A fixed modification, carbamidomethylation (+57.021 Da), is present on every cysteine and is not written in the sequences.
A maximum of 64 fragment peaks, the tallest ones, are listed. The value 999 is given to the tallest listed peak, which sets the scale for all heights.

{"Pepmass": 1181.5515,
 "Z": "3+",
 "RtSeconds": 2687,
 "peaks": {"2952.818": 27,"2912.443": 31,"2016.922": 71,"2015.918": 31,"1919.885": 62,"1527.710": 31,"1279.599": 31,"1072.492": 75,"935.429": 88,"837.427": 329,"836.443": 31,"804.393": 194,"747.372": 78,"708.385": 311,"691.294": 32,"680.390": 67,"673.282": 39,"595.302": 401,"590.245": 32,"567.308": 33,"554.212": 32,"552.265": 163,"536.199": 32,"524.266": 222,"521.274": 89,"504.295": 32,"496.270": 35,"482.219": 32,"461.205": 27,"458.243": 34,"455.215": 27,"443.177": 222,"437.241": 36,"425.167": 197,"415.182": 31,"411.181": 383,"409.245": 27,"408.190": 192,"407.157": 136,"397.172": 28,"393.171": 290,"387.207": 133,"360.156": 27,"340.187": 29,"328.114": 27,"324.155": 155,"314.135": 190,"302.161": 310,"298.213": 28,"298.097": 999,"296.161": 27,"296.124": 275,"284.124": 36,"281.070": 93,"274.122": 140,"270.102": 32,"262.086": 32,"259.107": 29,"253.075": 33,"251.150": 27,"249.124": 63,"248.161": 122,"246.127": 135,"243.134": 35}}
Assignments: 248.161 -> y2 +TK | 408.190 -> y3 +C | 521.274 -> y4 +L | 747.372 -> y6 +PE | 804.393 -> y7 +G | 935.429 -> y8 +M | 1072.492 -> y9 +H | 2015.918 -> y18 | 298.097 -> b2 +HC | 411.181 -> b3 +I | 524.266 -> b4 +L | 595.302 -> b5 +A | 708.385 -> b6 +I | 837.427 -> b7 +Q[Deamidated] | 1279.599 -> b11 | 1527.710 -> b13 +FT | 393.171 -> b3-H2O | 270.102 -> a2 | 496.270 -> a4 | 567.308 -> a5 | 680.390 -> a6 | 243.134 -> int IQ[Deamidated] | 246.127 -> int CI-CO | 249.124 -> int FT | 262.086 -> int CT | 274.122 -> int CI | 284.124 -> int GPE | 296.124 -> int PDT-H2O | 296.161 -> int TPP | 298.213 -> int ILA | 314.135 -> int PDT | 324.155 -> int PPE | 340.187 -> int IQ[Deamidated]P | 387.207 -> int CIL | 437.241 -> int PPEL | 443.177 -> int Q[Deamidated]PDT | 455.215 -> int IQ[Deamidated]PD | 458.243 -> int CILA | 552.265 -> int PPELD | 590.245 -> int PDTEF | 691.294 -> int PDTEFT | 2016.922 -> y18 M+1
Proposed peptide: HCILAIQ[Deamidated]PDTEFTPPELDASSFHMGPELCTK (prob. 95%)
Molecular formula: C155H236N38O51S3
Calculated mass: 3541.6204 Da
Mass error: +3.5 ppm
Explained intensity: 82%
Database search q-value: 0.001
Measured neutral mass: 3541.633 Da

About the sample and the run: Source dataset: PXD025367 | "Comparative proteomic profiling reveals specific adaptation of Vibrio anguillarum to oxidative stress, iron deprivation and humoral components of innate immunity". Experimental condition: organism: Vibrio anguillarum. The enzyme used for digestion was trypsin. Instrument used: Q Exactive. Fragmentation used: HCD.